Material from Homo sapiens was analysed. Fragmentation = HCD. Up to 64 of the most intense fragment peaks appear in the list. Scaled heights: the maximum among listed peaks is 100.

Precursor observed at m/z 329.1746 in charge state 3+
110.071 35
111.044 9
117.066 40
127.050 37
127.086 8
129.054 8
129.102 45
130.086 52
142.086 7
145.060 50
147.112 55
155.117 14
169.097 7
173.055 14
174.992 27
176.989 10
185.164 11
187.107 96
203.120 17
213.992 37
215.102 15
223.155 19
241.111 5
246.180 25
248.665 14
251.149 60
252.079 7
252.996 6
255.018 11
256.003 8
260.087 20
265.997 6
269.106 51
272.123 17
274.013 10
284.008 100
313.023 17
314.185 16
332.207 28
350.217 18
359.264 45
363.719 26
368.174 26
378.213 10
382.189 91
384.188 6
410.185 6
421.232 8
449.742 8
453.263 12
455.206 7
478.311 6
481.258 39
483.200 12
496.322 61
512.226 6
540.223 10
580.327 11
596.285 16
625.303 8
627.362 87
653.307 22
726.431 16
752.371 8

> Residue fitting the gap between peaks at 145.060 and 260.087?
The separation is 115.027, consistent with aspartate (D) at residue mass 115.027.

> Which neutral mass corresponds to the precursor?
M = (m/z − 1.00728) × 3 = 984.502 Da.

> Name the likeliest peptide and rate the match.
1. SGDVMHLVK - 0.99

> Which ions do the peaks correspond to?
110.071: H immonium, 117.066: a2, 127.050: b2-H2O, 129.102: y1-H2O, 130.086: y1-NH3, 145.060: b2, 147.112: y1, 246.180: y2, 248.665: y4^2, 260.087: b3, 272.123: internal GDV, 314.185: y5^2, 350.217: internal HLV, 359.264: y3, 363.719: y6^2, 368.174: internal VMH, 382.189: internal MHL, 421.232: y7^2, 449.742: y8^2, 478.311: y4-H2O, 481.258: internal VMHL, 483.200: internal DVMH, 496.322: y4, 627.362: y5, 726.431: y6

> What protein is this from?
Protein FAM3D (FAM3D, Q96BQ1), residues 123 to 131.

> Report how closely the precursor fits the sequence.
The calculated m/z is 329.1760, so the error is -4.3 ppm.

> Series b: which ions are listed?
b2 and b3.